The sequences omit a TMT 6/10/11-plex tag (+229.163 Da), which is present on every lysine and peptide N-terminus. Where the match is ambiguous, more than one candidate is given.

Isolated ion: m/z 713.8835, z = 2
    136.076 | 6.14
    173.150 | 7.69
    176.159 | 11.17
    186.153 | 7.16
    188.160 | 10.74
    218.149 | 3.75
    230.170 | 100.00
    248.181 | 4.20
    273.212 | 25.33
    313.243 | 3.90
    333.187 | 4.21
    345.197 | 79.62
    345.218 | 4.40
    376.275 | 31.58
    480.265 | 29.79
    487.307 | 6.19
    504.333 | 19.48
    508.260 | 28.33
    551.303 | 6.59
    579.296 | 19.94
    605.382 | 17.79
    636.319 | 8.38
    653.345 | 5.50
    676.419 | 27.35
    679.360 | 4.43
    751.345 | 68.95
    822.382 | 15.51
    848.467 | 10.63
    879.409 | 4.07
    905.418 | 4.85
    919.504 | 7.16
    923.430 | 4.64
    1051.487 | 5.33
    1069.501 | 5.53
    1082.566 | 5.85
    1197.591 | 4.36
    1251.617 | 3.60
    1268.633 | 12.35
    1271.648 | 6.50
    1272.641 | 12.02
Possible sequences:
1. DYAGDATQK (confident)
Modified residues: only the fixed ones
Calculated monoisotopic mass: 1425.7506 Da
Explained intensity: 78%
Cleavages seen: 8 of 8
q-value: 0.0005
Species: Pisum sativum
Observed mass: 1425.752 Da
Order taken from the database: none
Fragment matches:
    136.076 | 6.14 immonium Y
    173.150 | 7.69 n/a
    176.159 | 11.17 n/a
    186.153 | 7.16 n/a
    188.160 | 10.74 n/a
    218.149 | 3.75 n/a
    230.170 | 100.00 whole tag
    248.181 | 4.20 n/a
    273.212 | 25.33 n/a
    313.243 | 3.90 n/a
    333.187 | 4.21 n/a
    345.197 | 79.62 b1
    345.218 | 4.40 n/a
    376.275 | 31.58 y1
    480.265 | 29.79 a2
    487.307 | 6.19 y2-NH3
    504.333 | 19.48 y2
    508.260 | 28.33 b2
    551.303 | 6.59 a3
    579.296 | 19.94 b3
    605.382 | 17.79 y3
    636.319 | 8.38 b4
    653.345 | 5.50 n/a
    676.419 | 27.35 y4
    679.360 | 4.43 n/a
    751.345 | 68.95 b5
    822.382 | 15.51 b6
    848.467 | 10.63 y6
    879.409 | 4.07 n/a
    905.418 | 4.85 b7-H2O
    919.504 | 7.16 y7
    923.430 | 4.64 b7
    1051.487 | 5.33 b8
    1069.501 | 5.53 n/a
    1082.566 | 5.85 y8
    1197.591 | 4.36 n/a
    1251.617 | 3.60 n/a
    1268.633 | 12.35 n/a
    1271.648 | 6.50 n/a
    1272.641 | 12.02 n/a

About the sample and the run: Sample source (organism): Lathyrus oleraceus subsp. oleraceus. Sample conditions: material: seed protein isolate. Proteolysis: trypsin. The fragmentation method was HCD, and the measurements were made on Q Exactive.